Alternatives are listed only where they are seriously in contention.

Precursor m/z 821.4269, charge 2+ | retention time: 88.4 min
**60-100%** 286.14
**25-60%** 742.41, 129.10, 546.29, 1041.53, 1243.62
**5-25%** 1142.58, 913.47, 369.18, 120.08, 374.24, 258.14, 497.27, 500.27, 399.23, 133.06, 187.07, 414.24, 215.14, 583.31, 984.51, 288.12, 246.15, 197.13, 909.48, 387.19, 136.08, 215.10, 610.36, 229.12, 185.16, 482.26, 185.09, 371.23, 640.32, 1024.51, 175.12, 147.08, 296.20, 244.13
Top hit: ADVLTTGAGNPVGDKLN
Match confidence: firm, 99%
Modified residues: none
Chemical formula: C69H116N20O26
Precursor mass error: +1.4 ppm
Bonds covered: 12 of 16
Source protein: Catalase (CAT, P04040)
Residues: 24-40
Protein's organism: Homo sapiens
Interpreted peaks:
133.06,y1
246.15,y2
374.24,y3
546.29,y5
742.41,y7
913.47,y9
984.51,y10
1041.53,y11
1142.58,y12
1243.62,y13
187.07,b2
286.14,b3
399.23,b4
500.27,b5
229.12,y2-NH3
1024.51,y11-NH3
482.26,b5-H2O
583.31,b6-H2O
640.32,b7-H2O
258.14,a3
371.23,a4
197.13,int PV
215.10,int DV
215.14,int LT
244.13,int DK
369.18,int PVGD
414.24,int GDKL
497.27,int PVGDK
610.36,int PVGDKL

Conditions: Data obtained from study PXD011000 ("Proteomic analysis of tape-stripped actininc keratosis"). Sample organism: Homo sapiens. Protein digestion was performed with trypsin. Fragmentation was carried out by HCD, with Q Exactive as the instrument.